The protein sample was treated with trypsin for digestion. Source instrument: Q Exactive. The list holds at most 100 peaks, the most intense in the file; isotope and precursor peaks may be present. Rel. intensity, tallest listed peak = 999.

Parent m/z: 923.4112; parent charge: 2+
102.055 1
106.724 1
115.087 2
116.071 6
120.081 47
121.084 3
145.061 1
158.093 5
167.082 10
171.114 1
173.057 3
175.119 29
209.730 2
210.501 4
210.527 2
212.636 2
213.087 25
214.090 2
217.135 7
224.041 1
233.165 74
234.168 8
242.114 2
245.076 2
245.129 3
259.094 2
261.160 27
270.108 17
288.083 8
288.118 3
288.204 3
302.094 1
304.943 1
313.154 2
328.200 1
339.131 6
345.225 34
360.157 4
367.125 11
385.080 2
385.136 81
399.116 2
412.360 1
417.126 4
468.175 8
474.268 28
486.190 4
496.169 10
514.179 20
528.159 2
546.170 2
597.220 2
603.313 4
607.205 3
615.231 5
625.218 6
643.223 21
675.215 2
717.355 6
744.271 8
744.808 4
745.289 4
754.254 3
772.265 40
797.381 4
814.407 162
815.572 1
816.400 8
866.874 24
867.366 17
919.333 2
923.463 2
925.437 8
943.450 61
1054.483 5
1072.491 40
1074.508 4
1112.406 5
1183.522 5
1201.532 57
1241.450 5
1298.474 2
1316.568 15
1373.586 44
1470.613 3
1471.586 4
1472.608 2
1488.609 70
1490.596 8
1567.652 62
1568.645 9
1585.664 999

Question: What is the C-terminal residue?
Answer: Residue: arginine (R).

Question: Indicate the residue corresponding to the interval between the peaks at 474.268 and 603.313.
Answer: The observed gap, 129.045, agrees with the residue mass of glutamate (E), 129.043.

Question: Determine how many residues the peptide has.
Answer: 16 residues long.

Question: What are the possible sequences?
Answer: IFPN[Deamidated]GDEEEPNEEGLR [99%]

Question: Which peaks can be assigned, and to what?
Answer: 175.119 [y1]; 288.204 [y2]; 345.225 [y3]; 474.268 [y4]; 603.313 [y5]; 717.355 [y6]; 814.407 [y7]; 943.450 [y8]; 1072.491 [y9]; 1201.532 [y10]; 1316.568 [y11]; 1373.586 [y12]; 1488.609 [y13]; 744.808 [y13^2]; 1585.664 [y14]; 866.874 [y15^2]; 261.160 [b2]; 158.093 [y1-NH3]; 328.200 [y3-NH3]; 797.381 [y7-NH3]; 925.437 [y8-H2O]; 1054.483 [y9-H2O]; 1183.522 [y10-H2O]; 1470.613 [y13-H2O]; 1471.586 [y13-NH3]; 1567.652 [y14-H2O]; 233.165 [a2]; 145.061 [int(N[Deamidated]G-CO)]; 171.114 [int(GL)]; 173.057 [int(N[Deamidated]G)]; 213.087 [int(PN[Deamidated])]; 217.135 [int(FP-CO)]; 245.076 [int(DE)]; 245.129 [int(FP)]; 259.094 [int(EE)]; 270.108 [int(PN[Deamidated]G)]; 288.083 [int(N[Deamidated]GD)]; 360.157 [int(FPN[Deamidated])]; 385.136 [int(PN[Deamidated]GD)]; 417.126 [int(N[Deamidated]GDE)]; 514.179 [int(PN[Deamidated]GDE)]; 643.223 [int(PN[Deamidated]GDEE)]; 102.055 [imm(E)]; 120.081 [imm(F)]; 121.084 [imm(F) iso1]; 214.090 [int(PN[Deamidated]) iso1]; 234.168 [a2 iso1]; 1568.645 [y14-H2O iso1]

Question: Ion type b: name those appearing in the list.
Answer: b2.

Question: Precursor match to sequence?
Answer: The error is +0.8 ppm, given a calculated m/z of 923.4105.